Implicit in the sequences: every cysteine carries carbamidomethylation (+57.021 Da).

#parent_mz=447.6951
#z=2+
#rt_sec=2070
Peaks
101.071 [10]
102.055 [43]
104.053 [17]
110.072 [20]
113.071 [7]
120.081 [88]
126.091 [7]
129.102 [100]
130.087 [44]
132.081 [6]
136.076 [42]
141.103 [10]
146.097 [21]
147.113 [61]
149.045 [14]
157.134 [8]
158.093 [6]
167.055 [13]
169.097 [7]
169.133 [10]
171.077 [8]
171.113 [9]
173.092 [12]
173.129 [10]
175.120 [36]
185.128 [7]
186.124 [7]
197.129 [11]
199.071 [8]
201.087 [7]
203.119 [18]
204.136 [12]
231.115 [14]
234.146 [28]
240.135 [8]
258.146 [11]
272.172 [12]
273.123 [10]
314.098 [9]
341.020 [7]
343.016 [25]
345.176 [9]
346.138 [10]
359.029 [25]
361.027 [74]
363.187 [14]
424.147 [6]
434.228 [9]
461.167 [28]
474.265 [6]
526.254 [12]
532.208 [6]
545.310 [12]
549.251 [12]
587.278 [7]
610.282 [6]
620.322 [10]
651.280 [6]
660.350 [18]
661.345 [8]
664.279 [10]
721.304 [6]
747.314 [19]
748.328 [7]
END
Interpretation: (+26.02)-FGDDASEK
ID confidence: good, 85%
Theoretical neutral mass: 893.3767 Da; Precursor mass error: -1.1 ppm; Observed mass: 893.376 Da; Residues whose order the peaks leave open: S6-E7
Labelled peaks: 102.055 is imm(E), 120.081 is imm(F), 129.102 is y1-H2O, 130.087 is y1-NH3, 146.097 is a1, 147.113 is y1, 203.119 is a2, 231.115 is b2, 258.146 is y2-H2O, 345.176 is y3-H2O, 346.138 is b3, 363.187 is y3, 434.228 is y4, 461.167 is b4, 532.208 is b5, 549.251 is y5, 664.279 is y6, 721.304 is y7

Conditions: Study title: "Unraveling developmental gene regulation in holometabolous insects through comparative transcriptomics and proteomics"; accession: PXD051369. The analysed material came from Bombyx mori. Recorded for this sample: material: whole animal; time: egg, freshly laid (white); stage: egg. The proteins were cleaved with trypsin. Peptides were fragmented with HCD and the spectra were recorded on Orbitrap Exploris 480.